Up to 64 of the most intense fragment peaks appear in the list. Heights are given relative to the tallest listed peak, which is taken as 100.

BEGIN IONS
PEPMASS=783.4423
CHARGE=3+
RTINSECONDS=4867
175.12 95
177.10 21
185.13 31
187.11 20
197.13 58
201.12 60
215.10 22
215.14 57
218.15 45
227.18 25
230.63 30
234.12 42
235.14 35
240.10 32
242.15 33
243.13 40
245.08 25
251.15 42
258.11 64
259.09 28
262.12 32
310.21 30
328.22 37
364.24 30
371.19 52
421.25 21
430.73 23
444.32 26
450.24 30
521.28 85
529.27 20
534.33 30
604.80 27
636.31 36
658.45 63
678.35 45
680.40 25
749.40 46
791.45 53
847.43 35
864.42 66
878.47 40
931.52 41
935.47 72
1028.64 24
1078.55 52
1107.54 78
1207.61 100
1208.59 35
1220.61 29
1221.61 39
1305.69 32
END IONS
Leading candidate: (cam)-AEILHGISAEELEQLITLIAK
Estimated confidence: 75%
Observed mass: 2347.305 Da
Marked peaks:
y2-17	201.12
y2	218.15
b2-18	240.10
b2	258.11
internal LIT-18	310.21
internal LIT	328.22
internal ILH	364.24
b3	371.19
internal ILHG	421.25
b8-18^2	430.73
y4	444.32
y6	658.45
b6	678.35
b7	791.45
b8	878.47
y9	1028.64
b10	1078.55
b11	1207.61

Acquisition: The sample is from Escherichia coli. Cleavage enzyme: trypsin. Instrument used: Q Exactive. Fragmentation used: HCD.